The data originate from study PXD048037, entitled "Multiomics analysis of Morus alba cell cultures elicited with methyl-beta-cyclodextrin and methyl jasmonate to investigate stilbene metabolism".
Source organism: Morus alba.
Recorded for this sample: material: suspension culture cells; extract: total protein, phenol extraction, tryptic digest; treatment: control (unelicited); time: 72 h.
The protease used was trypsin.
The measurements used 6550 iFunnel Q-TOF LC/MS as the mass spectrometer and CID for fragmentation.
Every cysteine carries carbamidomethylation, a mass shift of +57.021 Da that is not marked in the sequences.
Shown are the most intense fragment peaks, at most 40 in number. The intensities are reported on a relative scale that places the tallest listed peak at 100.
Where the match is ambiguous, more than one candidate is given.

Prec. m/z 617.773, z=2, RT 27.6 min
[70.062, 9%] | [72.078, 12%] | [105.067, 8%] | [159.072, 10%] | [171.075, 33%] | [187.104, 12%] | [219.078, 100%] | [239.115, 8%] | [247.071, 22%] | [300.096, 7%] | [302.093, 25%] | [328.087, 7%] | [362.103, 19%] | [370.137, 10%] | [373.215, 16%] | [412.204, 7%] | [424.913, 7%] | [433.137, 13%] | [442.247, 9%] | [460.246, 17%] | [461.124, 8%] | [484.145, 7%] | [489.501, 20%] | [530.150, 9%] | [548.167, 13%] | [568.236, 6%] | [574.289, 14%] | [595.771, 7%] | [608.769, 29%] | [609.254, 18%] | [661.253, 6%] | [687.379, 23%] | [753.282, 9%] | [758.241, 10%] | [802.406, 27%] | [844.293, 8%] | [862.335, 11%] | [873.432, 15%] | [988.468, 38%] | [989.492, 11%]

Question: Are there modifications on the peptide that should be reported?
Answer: The answer is no.

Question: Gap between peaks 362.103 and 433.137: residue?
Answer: Peak-to-peak difference 71.034; matches alanine (A), residue mass 71.037.

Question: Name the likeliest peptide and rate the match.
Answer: DMDADLNSPTR, 99%

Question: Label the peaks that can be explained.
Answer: 219.08 a2, 247.07 b2, 362.10 b3, 373.22 y3, 433.14 b4, 442.25 y4-H2O, 460.25 y4, 530.15 b5-H2O, 548.17 b5, 574.29 y5, 608.77 p-H2O²⁺, 609.25 p-NH3²⁺, 661.25 b6, 687.38 y6, 802.41 y7, 862.34 b8, 873.43 y8, 988.47 y9

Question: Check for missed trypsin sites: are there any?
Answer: No site was missed.

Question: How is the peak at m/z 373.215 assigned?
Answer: m/z 373.215 is assigned as y3, that is, the last 3 residues (PTR), charge 1+.